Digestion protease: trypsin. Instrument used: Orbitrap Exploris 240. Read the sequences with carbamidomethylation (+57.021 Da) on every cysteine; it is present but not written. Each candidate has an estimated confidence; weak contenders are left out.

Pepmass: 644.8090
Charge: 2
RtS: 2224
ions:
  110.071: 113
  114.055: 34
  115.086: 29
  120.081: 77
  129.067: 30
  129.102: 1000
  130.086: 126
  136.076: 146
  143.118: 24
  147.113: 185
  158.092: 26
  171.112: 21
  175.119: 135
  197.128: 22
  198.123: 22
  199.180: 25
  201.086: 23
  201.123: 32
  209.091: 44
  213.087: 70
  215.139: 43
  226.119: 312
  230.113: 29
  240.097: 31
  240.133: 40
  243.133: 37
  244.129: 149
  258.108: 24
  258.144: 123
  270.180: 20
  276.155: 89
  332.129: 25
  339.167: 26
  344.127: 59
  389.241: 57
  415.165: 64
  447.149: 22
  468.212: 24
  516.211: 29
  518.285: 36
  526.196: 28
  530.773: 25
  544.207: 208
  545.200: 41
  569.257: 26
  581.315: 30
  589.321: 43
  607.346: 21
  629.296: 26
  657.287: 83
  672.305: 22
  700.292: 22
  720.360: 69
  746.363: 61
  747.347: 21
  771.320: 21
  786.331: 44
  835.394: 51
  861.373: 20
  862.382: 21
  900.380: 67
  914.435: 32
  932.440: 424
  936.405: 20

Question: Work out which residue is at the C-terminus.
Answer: It is lysine (K).

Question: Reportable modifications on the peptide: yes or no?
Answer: Yes. What should be reported: acetylation on the N-terminus.

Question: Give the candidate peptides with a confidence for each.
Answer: (ac)-ADKPDMAEIEK (99%)

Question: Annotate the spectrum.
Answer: 129.102 is y(1)-H2O, 932.440 is y(8), 544.207 is int PDMAE, 147.113 is y(1), 130.086 is y(1)-NH3, 258.144 is y(2)-H2O, 276.155 is y(2), 657.287 is int PDMAEI, 720.360 is y(6), 900.380 is b(8), 415.165 is int PDMA, 344.127 is int PDM, 389.241 is y(3), 835.394 is y(7), 589.321 is y(5), 518.285 is y(4), 114.055 is b(1), 914.435 is y(8)-H2O, 569.257 is b(5), 339.167 is b(3)-H2O, 530.773 is y(9)^2+, 332.129 is int MAE, 201.086 is a(2), 672.305 is a(6), 700.292 is b(6)

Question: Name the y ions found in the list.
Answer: y1, y2, y3, y4, y5, y6, y7, y8 and y9.